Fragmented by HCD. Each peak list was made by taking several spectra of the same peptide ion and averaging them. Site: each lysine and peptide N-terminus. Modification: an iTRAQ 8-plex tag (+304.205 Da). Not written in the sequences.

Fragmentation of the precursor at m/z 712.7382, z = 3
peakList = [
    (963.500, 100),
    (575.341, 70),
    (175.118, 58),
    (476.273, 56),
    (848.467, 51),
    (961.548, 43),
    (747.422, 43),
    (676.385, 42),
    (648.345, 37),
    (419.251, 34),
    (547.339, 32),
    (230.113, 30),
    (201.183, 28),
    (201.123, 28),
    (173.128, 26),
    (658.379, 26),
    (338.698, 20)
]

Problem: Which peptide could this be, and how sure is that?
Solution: NGVTATDLVLTVTQMLR (confidence 0.99)

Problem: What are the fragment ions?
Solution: 173.13: VT-CO internal, 175.12: y(1), 201.12: VT internal, 230.11: TQ internal, 419.25: b(1), 476.27: b(2), 547.34: a(3), 575.34: b(3), 648.35: y(5), 658.38: b(4)-H2O, 676.39: b(4), 747.42: b(5), 848.47: b(6), 961.55: y(8), 963.50: b(7)